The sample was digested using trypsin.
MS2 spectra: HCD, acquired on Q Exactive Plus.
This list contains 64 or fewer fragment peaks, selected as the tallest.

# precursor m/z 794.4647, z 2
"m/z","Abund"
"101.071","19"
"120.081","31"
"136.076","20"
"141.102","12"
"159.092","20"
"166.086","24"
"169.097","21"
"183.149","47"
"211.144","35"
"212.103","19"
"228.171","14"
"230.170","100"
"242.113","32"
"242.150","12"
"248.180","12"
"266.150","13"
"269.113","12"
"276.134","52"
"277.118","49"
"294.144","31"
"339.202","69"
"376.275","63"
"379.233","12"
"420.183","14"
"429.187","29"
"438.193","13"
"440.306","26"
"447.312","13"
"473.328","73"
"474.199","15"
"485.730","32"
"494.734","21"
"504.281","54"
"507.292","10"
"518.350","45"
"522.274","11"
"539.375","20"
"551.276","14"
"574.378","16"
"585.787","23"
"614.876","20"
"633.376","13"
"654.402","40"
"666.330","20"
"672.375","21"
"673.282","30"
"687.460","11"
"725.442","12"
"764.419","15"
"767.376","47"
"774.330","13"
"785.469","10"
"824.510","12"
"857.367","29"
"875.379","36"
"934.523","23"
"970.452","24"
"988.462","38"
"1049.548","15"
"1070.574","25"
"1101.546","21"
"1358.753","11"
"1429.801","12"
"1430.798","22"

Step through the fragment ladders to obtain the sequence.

The precursor appears at m/z 794.4647 with charge 2+; its neutral mass is 1586.915 Da.

y series, read from the C-terminus, starting from water plus a proton (19.018):
y1 376.275: +357.257 = K(+229.16)
y2 447.312: +71.037 = A
y3 518.350: +71.038 = A
y4 633.376: +115.026 = D
y5 764.419: +131.043 = M
y7 934.523: +170.104 = possibly A + V, or G + L/I
y8 1049.548: +115.025 = D
From the final y ion to the whole peptide (MH+): 538.37 = a gap, left open

Reading the b ions from the N-terminus, with a proton (1.007) as the start:
b2 440.306: +439.299 = possibly L/I + P, after taking off the terminal +229.16
b3 539.375: +99.069 = V
b4 654.402: +115.027 = D
b5 725.442: +71.040 = A
b6 824.510: +99.068 = V
b8 1070.574: +246.064 = possibly D + M
Subtracting water and the last b ion from MH+: 499.34 = a gap, left open

These steps get as far as (439.299 Da)VDAVMDAAK[TMT6plex], leaving the gaps open.

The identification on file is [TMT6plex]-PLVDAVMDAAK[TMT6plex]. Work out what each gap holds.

439.299 Da is [TMT6plex]-PL, whose residues add up to 439.300.
Calculated mass 1586.911 Da; observed 1586.915 Da.

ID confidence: confident
Assignments:
m/z 376.275: y(1)
m/z 447.312: y(2)
m/z 518.350: y(3)
m/z 633.376: y(4)
m/z 764.419: y(5)
m/z 934.523: y(7)
m/z 1049.548: y(8)
m/z 440.306: b(2)
m/z 539.375: b(3)
m/z 654.402: b(4)
m/z 725.442: b(5)
m/z 824.510: b(6)
m/z 1070.574: b(8)
m/z 230.170: cleaved tag